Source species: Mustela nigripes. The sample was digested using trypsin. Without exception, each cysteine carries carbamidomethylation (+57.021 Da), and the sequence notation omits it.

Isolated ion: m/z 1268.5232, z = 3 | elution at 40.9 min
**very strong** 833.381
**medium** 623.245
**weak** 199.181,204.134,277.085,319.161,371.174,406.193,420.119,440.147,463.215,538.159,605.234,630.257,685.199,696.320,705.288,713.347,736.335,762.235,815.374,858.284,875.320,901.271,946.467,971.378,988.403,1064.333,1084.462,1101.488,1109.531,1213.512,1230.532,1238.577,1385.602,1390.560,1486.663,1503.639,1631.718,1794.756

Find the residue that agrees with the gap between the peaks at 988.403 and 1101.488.
The gap equals 113.085 and corresponds to leucine or isoleucine (L/I), which has a residue mass of 113.084.

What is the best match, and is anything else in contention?
ILQDNECDIECLQYSEM(+15.99)CTM(+15.99)EYIPLCGSDGK (0.99)

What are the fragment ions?
a2+ 199.181
y2+ 204.134
internal-EM(+15.99) 277.085
y3+ 319.161
internal-PLC 371.174
y4+ 406.193
internal-CGSD 420.119
internal-M(+15.99)EY 440.147
y5+ 463.215
y6-H2O+ 605.234
y6+ 623.245
internal-PLCGSD 630.257
b6-NH3+ 696.320
b6+ 713.347
y7+ 736.335
y8-H2O+ 815.374
y8+ 833.381
y9+ 946.467
b8-NH3+ 971.378
b8+ 988.403
b9-NH3+ 1084.462
b9+ 1101.488
y10+ 1109.531
b10-NH3+ 1213.512
b10+ 1230.532
y11+ 1238.577
y12+ 1385.602
b11+ 1390.560
y13+ 1486.663
b12+ 1503.639
b13+ 1631.718
b14+ 1794.756

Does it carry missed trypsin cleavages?
None.